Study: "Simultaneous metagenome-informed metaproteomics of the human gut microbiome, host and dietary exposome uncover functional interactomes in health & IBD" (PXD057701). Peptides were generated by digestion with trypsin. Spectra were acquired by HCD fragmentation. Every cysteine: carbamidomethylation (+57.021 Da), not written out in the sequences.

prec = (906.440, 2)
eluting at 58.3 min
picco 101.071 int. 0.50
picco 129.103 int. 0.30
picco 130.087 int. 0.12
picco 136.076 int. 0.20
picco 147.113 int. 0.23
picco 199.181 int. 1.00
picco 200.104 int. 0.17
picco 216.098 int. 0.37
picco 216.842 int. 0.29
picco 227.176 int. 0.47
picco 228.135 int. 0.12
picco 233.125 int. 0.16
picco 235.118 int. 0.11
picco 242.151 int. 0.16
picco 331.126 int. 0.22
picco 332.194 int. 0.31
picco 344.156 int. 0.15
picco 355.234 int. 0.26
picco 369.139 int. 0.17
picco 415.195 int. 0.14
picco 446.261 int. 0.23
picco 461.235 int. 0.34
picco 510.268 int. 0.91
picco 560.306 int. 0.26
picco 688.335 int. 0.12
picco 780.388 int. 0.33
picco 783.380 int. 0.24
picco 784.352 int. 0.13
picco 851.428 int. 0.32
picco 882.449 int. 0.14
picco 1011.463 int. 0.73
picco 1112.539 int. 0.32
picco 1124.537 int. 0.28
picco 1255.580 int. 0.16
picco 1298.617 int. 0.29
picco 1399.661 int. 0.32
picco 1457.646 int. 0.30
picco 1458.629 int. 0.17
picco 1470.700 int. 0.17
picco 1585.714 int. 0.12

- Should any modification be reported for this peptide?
  No, none.

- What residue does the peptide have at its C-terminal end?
  Lysine [K].

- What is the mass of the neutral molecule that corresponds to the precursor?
  1810.865 Da, where the mass equals 2 times (m/z − 1.00728).

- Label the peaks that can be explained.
  y1 +K 147.113, y3 +GQ 332.194, y4 +E 461.235, y5 +V 560.306, y7 +GY 780.388, y8 +A 851.428, y9 +C 1011.463, y10 +L 1124.537, y11 +M 1255.580, y13 +SD 1457.646, y14 +Q 1585.714, b2 +II 227.176, b3 +Q 355.234, b6 +SDM 688.335, y1-H2O 129.103, y1-NH3 130.087, y14-H2O 2+ 784.352, a2 199.181, internal-IQ 242.151, internal-QSD 331.126, Q immonium 101.071, Y immonium 136.076

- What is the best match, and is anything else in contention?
  IIQSDMLCAGYVEGQK (confidence 99%)
Probable second peptide in the scan: SGAQATWTEVSWPHEK [z=2] - b3 216.098, b4 344.156, b5 415.195, y4 510.268, y6 783.380, y7 882.449, y9 1112.539, y10 1298.617, y11 1399.661, y12 1470.700